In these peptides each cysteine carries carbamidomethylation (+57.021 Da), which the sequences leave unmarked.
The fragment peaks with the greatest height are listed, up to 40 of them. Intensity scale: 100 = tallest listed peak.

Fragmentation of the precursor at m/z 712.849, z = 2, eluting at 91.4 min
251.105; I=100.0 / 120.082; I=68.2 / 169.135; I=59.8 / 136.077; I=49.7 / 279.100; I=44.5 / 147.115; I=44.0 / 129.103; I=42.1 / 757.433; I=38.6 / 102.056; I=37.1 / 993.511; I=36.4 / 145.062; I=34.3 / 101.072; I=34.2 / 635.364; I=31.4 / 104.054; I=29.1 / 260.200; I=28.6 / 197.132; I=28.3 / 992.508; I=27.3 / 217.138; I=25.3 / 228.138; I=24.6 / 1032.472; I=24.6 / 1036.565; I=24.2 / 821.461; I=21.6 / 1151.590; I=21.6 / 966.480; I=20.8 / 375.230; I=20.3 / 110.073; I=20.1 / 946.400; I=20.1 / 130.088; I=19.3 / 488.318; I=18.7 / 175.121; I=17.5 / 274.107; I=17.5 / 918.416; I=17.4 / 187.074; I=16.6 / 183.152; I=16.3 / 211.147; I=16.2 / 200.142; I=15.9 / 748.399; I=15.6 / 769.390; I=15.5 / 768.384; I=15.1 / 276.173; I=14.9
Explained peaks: 147.115: y1 +K; 260.200: y2 +L; 375.230: y3 +D; 488.318: y4 +L; 821.461: y6 +WF; 1036.565: y9 +GGT; 1151.590: y10 +D; 145.062: b2 +SG; 274.107: b3 +E; 129.103: y1-H2O; 130.088: y1-NH3; 102.056: immonium E; 120.082: immonium F
Matches:
  SGEDGGTWFLDLK, probability 99%
Modified residues: none
Formula: C64H93N15O22
Calculated monoisotopic mass: 1423.6620 Da
Cleavages seen: 8 of 12
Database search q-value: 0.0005
Protein's organism: Homo sapiens
Cleavage: one end was not made by the enzyme
Order not shown by the fragments: S1-G2, G5-T7, W8-F9

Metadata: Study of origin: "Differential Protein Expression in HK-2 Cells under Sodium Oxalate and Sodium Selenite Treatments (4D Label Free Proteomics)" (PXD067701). Sample: Homo sapiens. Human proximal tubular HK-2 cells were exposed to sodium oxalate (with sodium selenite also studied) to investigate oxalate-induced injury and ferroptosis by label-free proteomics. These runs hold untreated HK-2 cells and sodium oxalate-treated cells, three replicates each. Conditions of this sample: strain: HK-2; material: cells. Proteins were digested with trypsin. Instrument and fragmentation method: Q Exactive, HCD.